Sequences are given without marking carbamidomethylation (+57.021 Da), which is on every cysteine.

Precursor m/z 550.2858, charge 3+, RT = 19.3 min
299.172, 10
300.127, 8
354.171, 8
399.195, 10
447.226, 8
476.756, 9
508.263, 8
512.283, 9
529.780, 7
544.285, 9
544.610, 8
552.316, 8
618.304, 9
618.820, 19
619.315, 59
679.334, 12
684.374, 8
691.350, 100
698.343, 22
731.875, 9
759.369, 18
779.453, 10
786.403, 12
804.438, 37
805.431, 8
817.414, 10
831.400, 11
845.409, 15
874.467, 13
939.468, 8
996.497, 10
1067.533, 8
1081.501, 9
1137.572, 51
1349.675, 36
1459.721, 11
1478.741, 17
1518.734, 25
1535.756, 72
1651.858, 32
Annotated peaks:
691.350 y6
804.438 y7
1137.572 y10
618.820 y11++
1478.741 y13
1535.756 y14
299.172 b3
512.283 b5
698.343 b7
845.409 b8
1518.734 y14-NH3
759.369 y14-H2O++
817.414 a8
544.285 prec-H2O+++
544.610 prec-NH3+++
300.127 int. GQN
399.195 int. GQNV
Shortlist:
  IGQNVADFLAADMKR (99%)
Modified residues: none | Chemical formula: C71H117N21O22S | Theoretical neutral mass: 1647.8403 Da | Backbone bonds with an ion: 8 of 14 | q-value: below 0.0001

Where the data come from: Sampled organism(s): Akkermansia muciniphila ATCC BAA-835. Cleavage enzyme: trypsin. Which instrument? timsTOF Pro.